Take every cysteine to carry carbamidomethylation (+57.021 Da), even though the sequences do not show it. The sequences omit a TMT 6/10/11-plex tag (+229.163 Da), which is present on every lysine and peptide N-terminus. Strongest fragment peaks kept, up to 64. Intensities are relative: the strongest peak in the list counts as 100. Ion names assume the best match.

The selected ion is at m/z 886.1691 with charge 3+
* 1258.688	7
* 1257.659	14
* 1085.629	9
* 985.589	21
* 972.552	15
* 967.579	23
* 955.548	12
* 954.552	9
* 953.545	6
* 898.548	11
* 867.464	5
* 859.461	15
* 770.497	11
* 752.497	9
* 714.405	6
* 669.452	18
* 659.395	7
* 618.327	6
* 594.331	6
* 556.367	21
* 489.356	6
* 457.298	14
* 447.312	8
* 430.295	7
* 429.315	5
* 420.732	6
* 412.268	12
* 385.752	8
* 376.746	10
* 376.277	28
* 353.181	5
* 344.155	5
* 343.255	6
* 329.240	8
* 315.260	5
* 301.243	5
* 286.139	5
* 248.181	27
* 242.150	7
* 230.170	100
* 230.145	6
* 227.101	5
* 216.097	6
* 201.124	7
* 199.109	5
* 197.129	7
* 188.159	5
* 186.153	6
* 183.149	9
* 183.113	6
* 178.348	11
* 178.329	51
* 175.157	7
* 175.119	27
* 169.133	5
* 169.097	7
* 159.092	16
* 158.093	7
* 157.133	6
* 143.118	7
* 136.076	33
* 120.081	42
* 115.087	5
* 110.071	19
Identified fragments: 175.12 -> y(1)+ +R, 859.46 -> y(7)+, 972.55 -> y(8)+ +I, 1085.63 -> y(9)+ +I, 1257.66 -> y(11)+ +GD, 714.41 -> y(13)++ +GL, 329.24 -> b(1)+ +V, 457.30 -> b(2)+ +Q, 556.37 -> b(3)+ +V, 669.45 -> b(4)+ +L, 770.50 -> b(5)+ +T, 898.55 -> b(7)+ +AG, 985.59 -> b(8)+ +S, 158.09 -> y(1)-NH3+, 954.55 -> y(8)-H2O+, 752.50 -> b(5)-H2O+, 967.58 -> b(8)-H2O+, 301.24 -> a(1)+, 216.10 -> int(AGS), 286.14 -> int(LGD), 344.16 -> int(SQQ), 230.17 -> cleaved tag
Top candidate: VQVLTAGSLMGLGDIISQQLVER, 0.99
Modified residues: only the fixed ones
Calculated mass: 2655.4832 Da
Precursor error: +0.8 ppm
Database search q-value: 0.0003
Protein: Mitochondrial inner membrane protein Mpv17 (MPV17, P39210)
Position in protein: 18-40
Protein's organism: Homo sapiens
Neutral mass: 2655.485 Da
Order taken from the database: A6-G7, L9-M10, G11-L12, G13-D14, S17-E22

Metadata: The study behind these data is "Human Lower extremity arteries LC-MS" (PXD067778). Sample organism: Homo sapiens. Recorded for this sample: material: lower extremity artery. Proteolysis: trypsin. Recorded with HCD fragmentation (instrument: TripleTOF 5600).